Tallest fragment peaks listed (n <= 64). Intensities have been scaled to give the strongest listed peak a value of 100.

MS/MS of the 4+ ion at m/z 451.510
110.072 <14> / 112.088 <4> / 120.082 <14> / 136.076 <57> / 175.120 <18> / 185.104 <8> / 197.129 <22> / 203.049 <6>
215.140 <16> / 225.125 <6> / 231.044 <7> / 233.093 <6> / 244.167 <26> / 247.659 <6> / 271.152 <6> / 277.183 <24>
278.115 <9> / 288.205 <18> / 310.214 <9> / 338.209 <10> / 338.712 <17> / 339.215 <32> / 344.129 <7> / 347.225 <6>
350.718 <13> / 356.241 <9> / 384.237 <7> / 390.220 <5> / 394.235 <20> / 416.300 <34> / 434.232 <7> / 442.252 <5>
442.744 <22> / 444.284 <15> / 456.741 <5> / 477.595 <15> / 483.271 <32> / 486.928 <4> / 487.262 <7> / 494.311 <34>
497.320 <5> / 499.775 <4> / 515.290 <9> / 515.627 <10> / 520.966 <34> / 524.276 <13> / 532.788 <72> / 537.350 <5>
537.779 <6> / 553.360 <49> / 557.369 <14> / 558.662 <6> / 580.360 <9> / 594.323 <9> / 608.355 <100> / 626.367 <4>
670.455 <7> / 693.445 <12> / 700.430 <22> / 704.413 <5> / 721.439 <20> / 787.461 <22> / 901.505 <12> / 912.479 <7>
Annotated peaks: 110.07 [H immonium]; 112.09 [R-NH3 immonium]; 120.08 [F immonium]; 136.08 [Y immonium]; 175.12 [y(1)]; 215.14 [a(2)]; 225.13 [b(2)-H2O]; 247.66 [b(4)-H2O 2+]; 271.15 [int. RN]; 277.18 [y(4) 2+]; 278.12 [int. YN]; 288.21 [y(2)]; 338.21 [b(3)-H2O]; 350.72 [y(5) 2+]; 384.24 [int. IRN]; 394.24 [y(6) 2+]; 416.30 [y(3)]; 442.25 [y(7)-H2O 2+]; 442.74 [y(7)-NH3 2+]; 483.27 [y(11) 3+]; 494.31 [b(4)-H2O]; 497.32 [int. LIRN]; 499.78 [b(8)-H2O 2+]; 520.97 [y(12) 3+]; 524.28 [y(8)-NH3 2+]; 532.79 [y(8) 2+]; 553.36 [y(4)]; 558.66 [y(13) 3+]; 608.36 [b(5)-H2O]; 626.37 [b(5)]; 700.43 [y(5)]; 721.44 [b(6)-H2O]; 787.46 [y(6)]; 901.51 [y(7)]
Likeliest peptide: ELIRNIYNSFHKLR
Confidence in the match: 99%
Chemical formula: C82H131N25O21
Matched intensity: 71%
Bonds covered: 12 of 13
Organism: Homo sapiens
Neutral mass: 1802.011 Da
Order not fixed by the main ion series: R4-N5

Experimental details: Origin (species): Homo sapiens. Digestion of the proteins employed trypsin. Fragmentation: HCD.